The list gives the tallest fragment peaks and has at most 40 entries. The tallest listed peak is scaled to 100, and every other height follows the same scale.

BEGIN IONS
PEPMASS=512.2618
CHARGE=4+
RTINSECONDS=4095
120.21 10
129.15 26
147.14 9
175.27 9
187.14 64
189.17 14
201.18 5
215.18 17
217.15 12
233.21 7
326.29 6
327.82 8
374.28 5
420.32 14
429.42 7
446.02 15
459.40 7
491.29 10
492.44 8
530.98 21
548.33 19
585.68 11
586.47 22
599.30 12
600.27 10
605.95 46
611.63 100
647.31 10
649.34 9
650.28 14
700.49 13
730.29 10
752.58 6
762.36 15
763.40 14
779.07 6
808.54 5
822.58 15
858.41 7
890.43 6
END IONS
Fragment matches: 175.27 -> y1 +R, 420.32 -> y3 +NM, 491.29 -> y4 +A, 548.33 -> y5 +G, 647.31 -> y6 +V, 762.36 -> y7 +D, 890.43 -> y8 +K, 446.02 -> y8 2+, 530.98 -> y10 2+ +GL, 611.63 -> y16 3+, 215.18 -> b2 +DV, 599.30 -> b5 +LRD, 730.29 -> b6 +M, 858.41 -> b7 +Q, 700.49 -> b12 2+, 187.14 -> a2
Peptide: DVLRDMQQGLKDVGANMR
Confidence: 99%
Lower-ranked matches: none found
Chemical formula: C83H144N28O28S2
Theoretical neutral mass: 2045.0146 Da
Explained intensity: 55%
Cleavages seen: 12 of 17
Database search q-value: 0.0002
Protein: Transmembrane and coiled-coil domains protein 2 (Tmcc2, Q80W04)
Location: 372-389
Protein's organism: Mus musculus

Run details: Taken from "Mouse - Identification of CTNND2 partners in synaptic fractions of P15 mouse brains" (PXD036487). The sample was taken from Mus musculus. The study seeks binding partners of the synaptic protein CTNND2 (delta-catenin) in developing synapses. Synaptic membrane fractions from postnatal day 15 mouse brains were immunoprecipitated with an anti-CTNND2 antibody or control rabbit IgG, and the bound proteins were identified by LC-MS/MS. Sample details: strain: Swiss; material: brain synaptic membrane fraction; time: postnatal day 15. Digestion enzyme: trypsin. Acquired on Orbitrap Fusion with HCD. Fragment tolerance: 0.5 m/z.